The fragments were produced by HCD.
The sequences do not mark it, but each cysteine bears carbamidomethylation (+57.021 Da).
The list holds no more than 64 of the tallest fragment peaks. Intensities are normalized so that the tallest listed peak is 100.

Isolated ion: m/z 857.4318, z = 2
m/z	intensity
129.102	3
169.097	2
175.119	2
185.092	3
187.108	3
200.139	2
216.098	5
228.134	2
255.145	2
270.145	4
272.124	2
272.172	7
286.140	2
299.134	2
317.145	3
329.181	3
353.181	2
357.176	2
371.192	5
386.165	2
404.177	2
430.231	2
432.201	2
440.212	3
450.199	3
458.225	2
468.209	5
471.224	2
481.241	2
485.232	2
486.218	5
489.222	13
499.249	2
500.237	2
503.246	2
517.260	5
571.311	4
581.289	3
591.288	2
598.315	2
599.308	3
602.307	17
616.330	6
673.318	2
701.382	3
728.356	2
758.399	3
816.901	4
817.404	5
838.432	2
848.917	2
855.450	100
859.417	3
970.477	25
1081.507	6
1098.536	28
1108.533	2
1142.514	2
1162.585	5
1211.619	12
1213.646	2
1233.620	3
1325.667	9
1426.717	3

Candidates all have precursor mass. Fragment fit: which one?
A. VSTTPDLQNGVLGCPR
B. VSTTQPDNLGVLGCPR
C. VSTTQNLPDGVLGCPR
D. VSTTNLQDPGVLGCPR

Option D: VSTTNLQDPGVLGCPR. Series b and y, matched ions: 10 for A, 12 for B, 13 for C and 17 for D.

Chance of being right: 99%
Peak assignments: 169.097: b2-H2O+ | 175.119: y1+ | 187.108: b2+ | 200.139: int. NL-CO | 216.098: int. TN | 228.134: int. NL | 255.145: y2-NH3+ | 270.145: b3-H2O+ | 272.172: y2+ | 299.134: int. TTN-H2O | 317.145: int. TTN | 329.181: int. TNL | 357.176: int. LQD | 371.192: b4-H2O+ | 404.177: int. STTN | 430.231: int. TTNL | 432.201: y3+ | 485.232: b5-H2O+ | 486.218: b5-NH3+ | 489.222: y4+ | 503.246: b5+ | 598.315: b6-H2O+ | 599.308: b6-NH3+ | 602.307: y5+ | 616.330: b6+ | 701.382: y6+ | 758.399: y7+ | 838.432: y8-NH3+ | 848.917: precursor-NH3++ | 855.450: y8+ | 859.417: b8+ | 970.477: y9+ | 1081.507: y10-NH3+ | 1098.536: y10+ | 1211.619: y11+ | 1325.667: y12+ | 1426.717: y13+